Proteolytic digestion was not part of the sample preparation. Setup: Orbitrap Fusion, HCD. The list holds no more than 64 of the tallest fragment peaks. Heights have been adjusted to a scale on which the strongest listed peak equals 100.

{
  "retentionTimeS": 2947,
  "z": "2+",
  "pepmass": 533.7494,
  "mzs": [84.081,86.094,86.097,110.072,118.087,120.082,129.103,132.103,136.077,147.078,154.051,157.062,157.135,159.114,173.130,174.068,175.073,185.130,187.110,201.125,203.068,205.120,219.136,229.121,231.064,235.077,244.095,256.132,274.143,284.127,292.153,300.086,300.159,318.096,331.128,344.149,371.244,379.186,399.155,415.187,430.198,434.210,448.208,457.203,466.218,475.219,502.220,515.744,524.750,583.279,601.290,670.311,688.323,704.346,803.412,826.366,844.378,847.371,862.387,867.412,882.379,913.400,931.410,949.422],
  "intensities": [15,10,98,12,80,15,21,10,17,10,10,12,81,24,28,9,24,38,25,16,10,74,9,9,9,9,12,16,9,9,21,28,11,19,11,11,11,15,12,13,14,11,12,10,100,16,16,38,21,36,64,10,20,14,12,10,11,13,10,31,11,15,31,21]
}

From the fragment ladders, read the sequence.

In neutral form, the 2+ precursor at m/z 533.7494 has a mass of 1065.484 Da.

From the C-terminus, the y series, with water plus one proton (19.018) as its origin:
y1 118.087: +99.069 = V
y2 205.120: +87.033 = S
y3 292.153: +87.033 = S
y4 379.186: +87.033 = S
y5 466.218: +87.032 = S
y ion 882.379: +416.161 = an open gap
From the final y ion to the full peptide (MH+): 184.11 = a gap, perhaps A + L/I

Reading from the N-terminal end, the b series starts at a proton (1.007):
b2 185.130: +184.123 = a gap, perhaps A + L/I
b3 300.159: +115.029 = D
b4 415.187: +115.028 = D
b5 502.220: +87.033 = S
b6 601.290: +99.070 = V
b7 688.323: +87.033 = S
b9 862.387: +174.064 = a gap, perhaps A + C, or S + S
b10 949.422: +87.035 = S
Spacing between the final b ion and MH+ minus water: 99.06 = V

The steps fix (184.123 Da)DDSVSSSSV, where a mass stands for residues that they leave open.

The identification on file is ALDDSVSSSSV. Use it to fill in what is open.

- AL: calculated 184.121, observed 184.123
The whole peptide comes to 1065.483 Da, against 1065.484 measured.

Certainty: firm
Ions assigned:
ion	m/z
y1 +V	118.087
y2 +S	205.120
y3 +S	292.153
y4 +S	379.186
y5 +S	466.218
y9	882.379
b2 +AL	185.130
b3 +D	300.159
b4 +D	415.187
b5 +S	502.220
b6 +V	601.290
b7 +S	688.323
b9 +SS	862.387
b10 +S	949.422
y2-H2O	187.110
y3-H2O	274.143
y5-H2O	448.208
b6-H2O	583.279
b7-H2O	670.311
b9-H2O	844.378
b10-H2O	931.410
a2	157.135
precursor-H2O++	524.750
internal SS-CO	147.078
internal SS-H2O	157.062
internal SS	175.073
internal LD-CO	201.125
internal DS	203.068
internal LD	229.121
internal DD	231.064
internal DDS-H2O	300.086
internal DDS	318.096
internal LDD	344.149
immonium L/I	86.097